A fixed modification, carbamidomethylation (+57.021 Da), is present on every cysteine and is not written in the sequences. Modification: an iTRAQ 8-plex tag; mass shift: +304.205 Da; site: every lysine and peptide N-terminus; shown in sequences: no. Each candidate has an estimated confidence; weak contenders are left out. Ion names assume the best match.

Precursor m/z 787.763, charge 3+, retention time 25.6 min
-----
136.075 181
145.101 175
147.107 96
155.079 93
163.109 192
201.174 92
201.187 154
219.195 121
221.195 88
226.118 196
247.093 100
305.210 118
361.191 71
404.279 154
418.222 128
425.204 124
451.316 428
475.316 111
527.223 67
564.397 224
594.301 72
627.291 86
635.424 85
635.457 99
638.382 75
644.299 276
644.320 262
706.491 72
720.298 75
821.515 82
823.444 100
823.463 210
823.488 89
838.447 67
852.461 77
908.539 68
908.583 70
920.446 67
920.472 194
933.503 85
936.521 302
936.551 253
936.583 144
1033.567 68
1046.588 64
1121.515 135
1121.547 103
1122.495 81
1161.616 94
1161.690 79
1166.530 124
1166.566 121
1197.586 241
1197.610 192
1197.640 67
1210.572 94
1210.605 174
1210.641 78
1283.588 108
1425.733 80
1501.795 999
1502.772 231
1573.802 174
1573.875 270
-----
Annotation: 451.32 [y1 +K], 564.40 [y2 +L], 821.52 [y5 +DAA], 1425.73 [y11], 404.28 [b1 +V], 475.32 [b2 +A], 638.38 [b3 +Y], 823.46 [b5 +QG], 936.55 [b6 +L], 933.50 [y6-NH3], 226.12 [PGA internal], 136.08 [imm(Y)], 305.21 [cleaved tag]
Candidates:
#1 VAYQGLPGAYSEDAALK	99%
Modified residues: only the fixed ones
Chemical formula: C93[13C]14H169N25[15N]2O32
Calculated mass: 2360.2837 Da
Intensity explained: 23%
Cleavages seen: 8 of 16

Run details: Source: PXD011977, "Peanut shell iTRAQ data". Sample organism: Arachis hypogaea. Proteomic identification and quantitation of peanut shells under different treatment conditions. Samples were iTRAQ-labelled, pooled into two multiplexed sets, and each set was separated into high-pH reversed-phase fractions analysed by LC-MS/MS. Conditions of this sample: run type: fraction series; material: shell; extract: high-pH reversed-phase peptide fraction; itraq channels: mixed treatment conditions. The protein sample was treated with trypsin for digestion. These spectra were measured on TripleTOF 5600.